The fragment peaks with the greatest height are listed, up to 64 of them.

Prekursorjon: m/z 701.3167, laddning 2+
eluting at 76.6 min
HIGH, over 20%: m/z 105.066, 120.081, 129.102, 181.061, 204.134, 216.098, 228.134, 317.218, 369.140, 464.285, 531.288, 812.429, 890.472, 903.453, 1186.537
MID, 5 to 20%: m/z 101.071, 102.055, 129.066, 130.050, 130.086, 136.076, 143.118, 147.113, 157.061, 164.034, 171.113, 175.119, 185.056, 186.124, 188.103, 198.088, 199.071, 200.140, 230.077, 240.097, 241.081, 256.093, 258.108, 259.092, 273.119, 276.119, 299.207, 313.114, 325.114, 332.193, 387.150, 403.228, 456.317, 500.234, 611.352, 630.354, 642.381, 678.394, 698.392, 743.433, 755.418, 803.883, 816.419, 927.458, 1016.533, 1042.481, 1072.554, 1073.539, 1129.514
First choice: SQGSDDGGSFFLGK (prob. 0.99)
Formula: C60H88N16O23; Theoretical neutral mass: 1400.6208 Da; Precursor error: -1.4 ppm; Neutral mass: 1400.619 Da; Order taken from the database: S1-Q2
Ions assigned: 147.11 y1 | 204.13 y2 | 317.22 y3 | 464.29 y4 | 611.35 y5 | 698.39 y6 | 812.43 y8 | 927.46 y9 | 1042.48 y10 | 1129.51 y11 | 1186.54 y12 | 216.10 b2 | 273.12 b3 | 129.10 y1-18 | 130.09 y1-17 | 186.12 y2-18 | 299.21 y3-18 | 198.09 b2-18 | 199.07 b2-17 | 256.09 b3-17 | 188.10 a2 | 230.08 internal DGG | 101.07 immonium Q | 120.08 immonium F
Likely also present: VAGVDDVTGEPLVK, 2+, precursor 699.88. Ions: 171.11 b2 | 228.13 b3 | 456.32 y4 | 642.38 y6 | 743.43 y7 | 1072.55 y10

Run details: The biological material was derived from Chlorella vulgaris. Digestion: trypsin. Spectra were acquired by HCD fragmentation; the instrument was Q Exactive.